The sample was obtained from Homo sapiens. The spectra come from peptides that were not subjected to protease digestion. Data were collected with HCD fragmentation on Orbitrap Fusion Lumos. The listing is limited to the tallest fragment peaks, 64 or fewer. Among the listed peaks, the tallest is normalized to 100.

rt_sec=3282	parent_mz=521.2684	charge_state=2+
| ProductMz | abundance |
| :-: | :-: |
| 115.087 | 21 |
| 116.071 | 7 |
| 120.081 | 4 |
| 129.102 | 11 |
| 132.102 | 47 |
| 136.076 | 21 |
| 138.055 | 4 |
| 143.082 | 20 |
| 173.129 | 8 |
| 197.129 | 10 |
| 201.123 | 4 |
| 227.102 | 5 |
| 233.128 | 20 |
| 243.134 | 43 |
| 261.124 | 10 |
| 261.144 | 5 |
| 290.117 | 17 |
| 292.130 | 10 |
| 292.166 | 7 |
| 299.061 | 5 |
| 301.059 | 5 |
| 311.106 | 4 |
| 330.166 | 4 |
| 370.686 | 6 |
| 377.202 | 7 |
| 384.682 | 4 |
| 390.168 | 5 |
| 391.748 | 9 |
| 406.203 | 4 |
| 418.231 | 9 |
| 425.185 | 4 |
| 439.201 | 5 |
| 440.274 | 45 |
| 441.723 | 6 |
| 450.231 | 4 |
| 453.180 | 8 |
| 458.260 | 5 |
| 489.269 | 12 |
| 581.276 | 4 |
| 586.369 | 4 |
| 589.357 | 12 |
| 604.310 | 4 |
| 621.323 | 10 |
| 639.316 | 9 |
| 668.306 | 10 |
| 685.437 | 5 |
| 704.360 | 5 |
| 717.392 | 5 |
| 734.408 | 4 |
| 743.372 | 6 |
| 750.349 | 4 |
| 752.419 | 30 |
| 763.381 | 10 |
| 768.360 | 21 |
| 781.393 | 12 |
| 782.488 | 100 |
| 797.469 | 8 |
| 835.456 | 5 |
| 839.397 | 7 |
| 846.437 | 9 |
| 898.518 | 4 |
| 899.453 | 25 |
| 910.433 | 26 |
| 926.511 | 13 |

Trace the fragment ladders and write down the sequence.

Charge 2+ and m/z 521.2684 put the neutral mass of the precursor at 1040.522 Da.

Reading from the C-terminal end, the y series starts at water plus a proton (19.018):
y1 132.102: +113.084 = L/I
y2 261.144: +129.042 = E
y 589.357: +328.213 = a gap of unknown composition
y 752.419: +163.062 = Y
y 899.453: +147.034 = M(+15.99)
Between the last y ion and the whole peptide (MH+): 142.08 = possibly A + A

We read the b series from the N-terminus, starting from a proton (1.007):
b2 143.082: +142.075 = possibly A + A
b3 290.117: +147.035 = M(+15.99)
b4 453.180: +163.063 = Y
b5 581.276: +128.096 = K
b6 668.306: +87.030 = S
b7 781.393: +113.087 = L/I
b8 910.433: +129.040 = E
Step from the final b ion to the whole peptide (MH+ - H2O): 113.09 = L/I

These singly charged ions give only part of the sequence: <gap 142.075>M[Oxidation]YKSLEL. Any L could be I.

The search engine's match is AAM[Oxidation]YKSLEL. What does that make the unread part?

142.075 = AA (calculated 142.074)
Total: 1040.521 Da calculated, 1040.522 Da from the precursor.

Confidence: confident, 99%
Ions assigned:
- a2, 115.087
- y1, 132.102
- imm. Y, 136.076
- b2, 143.082
- internal SL-CO, 173.129
- internal SL, 201.123
- y2-H2O, 243.134
- y2, 261.144
- b3, 290.117
- internal YK, 292.166
- internal M[Oxidation]Y, 311.106
- internal SLE, 330.166
- y7-CH4SO(2+), 418.231
- a4, 425.185
- internal M[Oxidation]YK, 439.201
- y7(2+), 450.231
- b4, 453.180
- internal KSLE, 458.260
- precursor-CH4SO(2+), 489.269
- b5, 581.276
- y5, 589.357
- b6-CH4SO, 604.310
- b6, 668.306
- b7-CH4SO, 717.392
- y6-H2O, 734.408
- y6, 752.419
- b7-H2O, 763.381
- b7, 781.393
- y7-CH4SO, 835.456
- b8-CH4SO, 846.437
- y7, 899.453
- b8, 910.433